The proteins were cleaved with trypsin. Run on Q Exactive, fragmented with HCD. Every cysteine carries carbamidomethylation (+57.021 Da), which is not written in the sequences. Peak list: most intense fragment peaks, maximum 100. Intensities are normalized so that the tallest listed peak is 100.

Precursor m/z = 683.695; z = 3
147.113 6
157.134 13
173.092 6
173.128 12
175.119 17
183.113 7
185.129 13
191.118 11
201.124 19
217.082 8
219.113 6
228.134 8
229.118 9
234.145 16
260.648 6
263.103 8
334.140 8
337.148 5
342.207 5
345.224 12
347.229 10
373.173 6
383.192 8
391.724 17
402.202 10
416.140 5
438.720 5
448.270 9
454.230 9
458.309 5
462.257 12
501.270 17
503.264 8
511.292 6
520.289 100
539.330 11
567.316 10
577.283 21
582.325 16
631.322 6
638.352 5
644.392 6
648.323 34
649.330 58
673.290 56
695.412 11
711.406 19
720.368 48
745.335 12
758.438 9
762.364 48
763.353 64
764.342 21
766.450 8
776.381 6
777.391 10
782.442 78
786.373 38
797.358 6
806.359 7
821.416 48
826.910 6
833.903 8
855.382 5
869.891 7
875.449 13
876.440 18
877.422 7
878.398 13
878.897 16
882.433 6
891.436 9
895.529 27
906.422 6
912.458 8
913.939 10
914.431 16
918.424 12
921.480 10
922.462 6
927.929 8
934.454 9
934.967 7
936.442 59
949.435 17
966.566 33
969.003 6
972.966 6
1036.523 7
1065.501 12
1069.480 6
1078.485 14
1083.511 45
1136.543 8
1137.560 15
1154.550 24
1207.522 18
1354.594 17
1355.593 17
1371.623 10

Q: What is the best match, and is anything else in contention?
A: {"SLKPEGVAIAFDTAEPTFR": "near certain"}

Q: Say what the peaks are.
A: 157.134 int(AI-CO), 173.092 int(TA), 173.128 a2+, 175.119 y1+, 183.113 b2-H2O+, 185.129 int(AI), 191.118 int(AF-CO), 201.124 b2+, 217.082 int(DT), 219.113 int(AF), 228.134 int(GVA), 260.648 y4++, 263.103 int(FD), 334.140 int(AFD), 383.192 int(PEGV), 391.724 b8++, 402.202 y7-H2O++, 448.270 b9++, 454.230 int(PEGVA), 503.264 y4-NH3+, 520.289 y4+, 567.316 int(PEGVAI), 631.322 y5-H2O+, 649.330 y5+, 711.406 b7+, 720.368 y6+, 782.442 b8+, 821.416 y7+, 895.529 b9+, 918.424 y8-H2O+, 936.442 y8+, 966.566 b10+, 1065.501 y9-H2O+, 1083.511 y9+, 1136.543 y10-H2O+, 1154.550 y10+
Apparently also in the isolation window: TREGNDLYEEFKESGVINADDLSK (4+), giving 147.113 y1+, 234.145 y2+, 347.229 y3+, 462.257 y4+, 577.283 y5+, 648.323 y6+, 673.290 b6+, 762.364 y7+, 786.373 b7+, 875.449 y8+, 949.435 b8+, 1078.485 b9+, 1207.522 b10+, 1354.594 b11+